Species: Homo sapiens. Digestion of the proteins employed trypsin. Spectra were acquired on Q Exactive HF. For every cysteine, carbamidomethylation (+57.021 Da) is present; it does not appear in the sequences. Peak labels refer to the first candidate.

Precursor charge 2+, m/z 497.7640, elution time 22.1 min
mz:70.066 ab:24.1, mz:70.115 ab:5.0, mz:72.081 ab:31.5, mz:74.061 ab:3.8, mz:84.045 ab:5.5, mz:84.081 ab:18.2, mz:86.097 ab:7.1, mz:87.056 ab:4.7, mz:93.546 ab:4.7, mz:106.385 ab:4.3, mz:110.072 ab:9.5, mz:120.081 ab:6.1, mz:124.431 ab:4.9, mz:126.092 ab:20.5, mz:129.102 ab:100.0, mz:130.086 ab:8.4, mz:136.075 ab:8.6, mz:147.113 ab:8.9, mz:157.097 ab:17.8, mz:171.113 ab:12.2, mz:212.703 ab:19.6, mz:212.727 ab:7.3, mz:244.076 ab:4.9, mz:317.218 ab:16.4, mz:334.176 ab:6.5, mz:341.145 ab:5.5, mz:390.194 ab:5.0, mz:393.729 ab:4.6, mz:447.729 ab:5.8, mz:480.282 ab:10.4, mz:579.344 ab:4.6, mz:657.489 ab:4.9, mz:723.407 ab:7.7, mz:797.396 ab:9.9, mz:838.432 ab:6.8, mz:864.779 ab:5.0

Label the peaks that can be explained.
147.113 = y1 +K, 317.218 = y2 +K(ac), 480.282 = y3 +Y, 723.407 = y6 +GSV, 838.432 = y7 +D, 157.097 = b2 +GV, 130.086 = y1-NH3, 129.102 = a2, 334.176 = YK(ac) internal, 72.081 = imm V, 84.081 = imm K-NH3, 126.092 = imm K(ac)-NH3, 136.075 = imm Y

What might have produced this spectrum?
GVDGSVYK(ac)K (0.99)

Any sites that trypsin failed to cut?
Zero missed sites.

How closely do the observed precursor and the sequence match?
We calculate m/z 497.7638, so the error is +0.3 ppm.

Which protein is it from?
Hexokinase-2 (HK2, P52789), residues 411 to 419.

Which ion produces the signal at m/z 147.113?
The identity of the m/z 147.113 peak is y1: the last residue (K), charge 1+.